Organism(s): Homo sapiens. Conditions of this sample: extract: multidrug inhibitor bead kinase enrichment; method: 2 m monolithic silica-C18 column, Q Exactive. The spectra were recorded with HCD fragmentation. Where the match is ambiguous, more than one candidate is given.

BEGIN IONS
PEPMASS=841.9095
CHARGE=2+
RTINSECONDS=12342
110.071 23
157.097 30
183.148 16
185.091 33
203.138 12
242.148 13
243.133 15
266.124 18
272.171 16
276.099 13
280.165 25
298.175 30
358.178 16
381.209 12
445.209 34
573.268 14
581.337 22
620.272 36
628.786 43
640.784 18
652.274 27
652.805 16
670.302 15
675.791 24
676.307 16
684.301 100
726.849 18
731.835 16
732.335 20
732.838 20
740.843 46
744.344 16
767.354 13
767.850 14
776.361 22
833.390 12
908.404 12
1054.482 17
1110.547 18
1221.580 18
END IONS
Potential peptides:
1. SPIM[+15.9949]QGNTEQHQLAL 0.99
Theoretical neutral mass: 1681.8094 Da
Backbone bonds with an ion: 9 of 14
From protein: Cyclin-dependent kinase 9 (CDK9, P50750)
Residues: 226-240
Precursor neutral mass: 1681.804 Da
Residues whose order the peaks leave open: S1-P2, G6-Q10
Peak labels:
mz,ion
110.071,immonium H
157.097,a2
185.091,b2
203.138,y2
242.148,internal-QL
266.124,internal-QH
276.099,internal-M[+15.9949]Q
280.165,b3-18
298.175,b3
358.178,internal-PIM[+15.9949]
381.209,b4-64
445.209,b4
573.268,b5
581.337,y5
620.272,b11^2
675.791,b12-17^2
684.301,b12^2
731.835,b13-18^2
732.335,b13-17^2
732.838,b13-17^2 13C
740.843,b13^2
767.354,b14-18^2
767.850,b14-17^2
776.361,b14^2
833.390,precursor-17^2
1110.547,y10
1221.580,y11-17